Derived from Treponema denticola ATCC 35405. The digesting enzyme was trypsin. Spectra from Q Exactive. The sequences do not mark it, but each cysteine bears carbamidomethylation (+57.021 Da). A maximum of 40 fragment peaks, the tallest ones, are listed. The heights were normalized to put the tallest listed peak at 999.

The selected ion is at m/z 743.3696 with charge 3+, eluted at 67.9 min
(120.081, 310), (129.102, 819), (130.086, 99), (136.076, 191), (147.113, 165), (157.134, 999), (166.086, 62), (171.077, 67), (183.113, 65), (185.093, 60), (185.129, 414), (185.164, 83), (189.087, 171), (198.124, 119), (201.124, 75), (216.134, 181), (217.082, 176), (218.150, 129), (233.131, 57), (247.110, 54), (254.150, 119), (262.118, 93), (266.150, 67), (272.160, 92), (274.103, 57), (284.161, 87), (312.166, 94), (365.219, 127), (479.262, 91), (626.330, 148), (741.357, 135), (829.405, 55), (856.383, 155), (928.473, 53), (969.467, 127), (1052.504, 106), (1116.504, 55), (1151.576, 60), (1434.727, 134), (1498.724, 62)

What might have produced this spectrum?
ALSEGGSKPSVVM[+15.9949]IDDFNFAK, 0.99

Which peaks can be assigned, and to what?
120.081 (imm. F) | 129.102 (y1-18) | 130.086 (y1-17) | 147.113 (y1) | 157.134 (a2) | 183.113 (y3^2) | 185.093 (internal PS) | 185.129 (b2) | 189.087 (internal SE-28) | 198.124 (internal SK-18) | 201.124 (y2-17) | 216.134 (internal SK) | 217.082 (internal SE) | 218.150 (y2) | 247.110 (internal VM[+15.9949]) | 254.150 (b3-18) | 262.118 (internal FN) | 266.150 (internal PSV-18) | 272.160 (b3) | 274.103 (internal SEG) | 284.161 (internal PSV) | 365.219 (y3) | 479.262 (y4) | 626.330 (y5) | 741.357 (y6) | 856.383 (y7) | 969.467 (y8) | 1052.504 (y9-64) | 1116.504 (y9) | 1151.576 (y10-64) | 1434.727 (y13-64) | 1498.724 (y13)

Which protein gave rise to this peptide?
KaiC-like domain-containing protein (TDE_1050, Q73NV2), residues 121 to 141.

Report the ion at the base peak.
At m/z 157.134 the ion is a2, which denotes the first 2 residues (AL), charge 1+, minus CO.